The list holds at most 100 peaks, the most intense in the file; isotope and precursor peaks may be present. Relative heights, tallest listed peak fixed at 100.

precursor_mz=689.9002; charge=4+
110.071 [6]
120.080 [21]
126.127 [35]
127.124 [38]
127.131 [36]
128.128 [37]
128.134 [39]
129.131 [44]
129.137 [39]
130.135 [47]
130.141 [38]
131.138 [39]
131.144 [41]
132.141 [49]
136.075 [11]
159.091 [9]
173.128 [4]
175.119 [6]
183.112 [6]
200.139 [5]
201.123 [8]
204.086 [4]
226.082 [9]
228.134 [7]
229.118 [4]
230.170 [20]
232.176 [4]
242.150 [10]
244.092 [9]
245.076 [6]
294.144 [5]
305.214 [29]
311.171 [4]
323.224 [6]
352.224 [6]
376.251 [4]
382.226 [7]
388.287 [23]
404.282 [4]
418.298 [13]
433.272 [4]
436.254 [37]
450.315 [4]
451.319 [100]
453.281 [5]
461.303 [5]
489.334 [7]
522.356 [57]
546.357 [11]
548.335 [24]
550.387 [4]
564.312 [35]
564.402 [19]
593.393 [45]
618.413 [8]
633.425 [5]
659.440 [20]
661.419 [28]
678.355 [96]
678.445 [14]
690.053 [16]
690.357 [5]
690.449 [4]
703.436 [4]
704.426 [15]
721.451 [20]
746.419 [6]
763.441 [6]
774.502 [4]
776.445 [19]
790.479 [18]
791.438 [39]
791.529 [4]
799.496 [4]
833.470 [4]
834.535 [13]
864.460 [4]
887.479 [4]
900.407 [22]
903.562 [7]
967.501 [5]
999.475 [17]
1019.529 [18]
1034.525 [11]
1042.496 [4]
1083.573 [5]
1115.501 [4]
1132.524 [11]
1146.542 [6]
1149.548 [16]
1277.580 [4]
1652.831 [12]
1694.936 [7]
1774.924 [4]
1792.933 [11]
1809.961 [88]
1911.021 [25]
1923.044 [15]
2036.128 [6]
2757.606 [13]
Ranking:
1. [TMTpro]-MQNINEDLK[TMTpro]DILQAAK[TMTpro] - 99%
Modifications: a TMTpro tag on the N-terminus, a TMTpro tag on K9 and a TMTpro tag on K16; Calculated monoisotopic mass: 2755.5724 Da; Matched intensity: 73%; Cleavages seen: 13 of 15; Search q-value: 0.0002; Observed mass: 2755.572 Da; Order not fixed by the main ion series: N5-E6, L8-K9
Fragment ions: reporter at 126.127, reporter at 127.124, reporter at 127.131, reporter at 128.128, reporter at 128.134, reporter at 129.131, reporter at 129.137, reporter at 130.135, reporter at 130.141, reporter at 131.138, reporter at 131.144, reporter at 132.141, int. NI-CO at 200.139, int. DL-CO at 201.123, int. NE-H2O at 226.082, int. NI at 228.134, int. DL at 229.118, int. LQ at 242.150, int. NE at 244.092, int. ED at 245.076, intact tag at 305.214, b1 at 436.254, y1 at 451.319, y2 at 522.356, int. K[TMTpro]D at 548.335, b2 at 564.312, y3 at 593.393, int. DLK[TMTpro] at 661.419, b3 at 678.355, y4-H2O at 703.436, y4-NH3 at 704.426, y4 at 721.451, a4 at 763.441, int. LK[TMTpro]DI at 774.502, int. DLK[TMTpro]D at 776.445, b4 at 791.438, y5 at 834.535, b5-H2O at 887.479, b6 at 1034.525, b7-NH3 at 1132.524, b7 at 1149.548, b9 at 1694.936, b10-NH3 at 1792.933, b10 at 1809.961, b11 at 1923.044, b12 at 2036.128

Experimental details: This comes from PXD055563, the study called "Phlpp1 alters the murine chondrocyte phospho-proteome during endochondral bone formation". The sample derives from Mus musculus. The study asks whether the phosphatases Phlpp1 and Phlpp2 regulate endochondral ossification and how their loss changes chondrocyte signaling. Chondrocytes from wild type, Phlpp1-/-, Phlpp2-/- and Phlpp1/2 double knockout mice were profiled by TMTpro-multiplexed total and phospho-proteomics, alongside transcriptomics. Recorded for this sample: material: chondrocytes; extract: total protein (unenriched); fraction: 12. For digestion, trypsin was used. Tandem mass spectra were obtained on Orbitrap Fusion Lumos.